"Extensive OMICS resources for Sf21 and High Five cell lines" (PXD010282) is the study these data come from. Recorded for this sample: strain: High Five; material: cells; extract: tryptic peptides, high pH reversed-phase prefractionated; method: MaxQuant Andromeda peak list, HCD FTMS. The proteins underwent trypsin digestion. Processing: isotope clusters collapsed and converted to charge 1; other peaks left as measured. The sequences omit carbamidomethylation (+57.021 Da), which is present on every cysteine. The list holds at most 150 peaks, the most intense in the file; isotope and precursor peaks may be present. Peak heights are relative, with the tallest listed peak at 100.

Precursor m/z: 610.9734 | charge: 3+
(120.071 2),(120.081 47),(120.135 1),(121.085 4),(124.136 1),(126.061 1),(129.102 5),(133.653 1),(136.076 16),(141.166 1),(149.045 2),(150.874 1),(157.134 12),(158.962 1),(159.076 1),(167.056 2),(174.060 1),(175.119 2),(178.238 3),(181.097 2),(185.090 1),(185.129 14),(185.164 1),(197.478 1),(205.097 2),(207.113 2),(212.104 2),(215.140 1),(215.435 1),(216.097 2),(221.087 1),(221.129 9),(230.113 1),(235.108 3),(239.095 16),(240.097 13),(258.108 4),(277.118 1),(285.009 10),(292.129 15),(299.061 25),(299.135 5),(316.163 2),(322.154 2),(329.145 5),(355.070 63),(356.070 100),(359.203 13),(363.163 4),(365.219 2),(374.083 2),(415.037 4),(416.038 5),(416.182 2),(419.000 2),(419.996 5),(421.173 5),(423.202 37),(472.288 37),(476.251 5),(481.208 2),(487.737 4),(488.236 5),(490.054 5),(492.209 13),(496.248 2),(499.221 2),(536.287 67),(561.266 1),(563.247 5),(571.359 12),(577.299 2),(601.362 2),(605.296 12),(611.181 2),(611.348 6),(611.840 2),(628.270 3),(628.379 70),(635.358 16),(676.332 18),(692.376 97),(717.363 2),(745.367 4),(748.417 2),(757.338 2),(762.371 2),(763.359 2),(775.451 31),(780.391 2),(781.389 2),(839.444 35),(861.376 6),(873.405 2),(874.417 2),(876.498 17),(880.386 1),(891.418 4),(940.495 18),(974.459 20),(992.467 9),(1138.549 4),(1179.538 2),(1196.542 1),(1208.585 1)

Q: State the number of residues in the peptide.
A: The peptide has 16 residues.

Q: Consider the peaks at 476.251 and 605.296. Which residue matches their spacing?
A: They sit 129.045 apart, and that matches glutamate (E) (residue mass 129.043).

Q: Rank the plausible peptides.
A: IAYQEASQTFGVITM(ox)R (confidence 99%)

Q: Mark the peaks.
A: 120.081 [Imm-F] | 121.085 [Imm-F isotope] | 136.076 [Imm-Y] | 157.134 [a2] | 159.076 [internal-AS] | 175.119 [y1] | 185.129 [b2] | 205.097 [internal-FG] | 207.113 [internal-AY-CO] | 212.104 [y3++] | 215.140 [internal-IT] | 216.097 [internal-SQ] | 230.113 [internal-QT] | 235.108 [internal-AY] | 240.097 [internal-QE-H2O] | 258.108 [internal-QE] | 292.129 [internal-YQ] | 322.154 [y2] | 329.145 [internal-QEA] | 359.203 [y3-CH4SO] | 421.173 [internal-YQE] | 423.202 [y3] | 472.288 [y4-CH4SO] | 476.251 [b4] | 492.209 [internal-AYQE] | 536.287 [y4] | 571.359 [y5-CH4SO] | 577.299 [a5] | 605.296 [b5] | 628.379 [y6-CH4SO] | 635.358 [y5] | 676.332 [b6] | 692.376 [y6] | 763.359 [b7] | 775.451 [y7-CH4SO] | 839.444 [y7] | 873.405 [b8-H2O] | 876.498 [y8-CH4SO] | 891.418 [b8] | 940.495 [y8] | 974.459 [b9-H2O] | 992.467 [b9] | 1138.549 [y10-NH3] | 1179.538 [b11-NH3]

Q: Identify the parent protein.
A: DNA damage-binding protein 1 (LOC118275635, A0A9R0DQB9, Spodoptera frugiperda), residues 723 to 738; the same sequence is also encoded elsewhere (other genes: 1).

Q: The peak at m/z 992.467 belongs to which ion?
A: The ion at m/z 992.467 is b9, corresponding to the first 9 residues (IAYQEASQT), charge 1+.

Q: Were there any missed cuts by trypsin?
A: Missed sites: 0.

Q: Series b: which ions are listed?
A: b2, b4, b5, b6, b7, b8 and b9.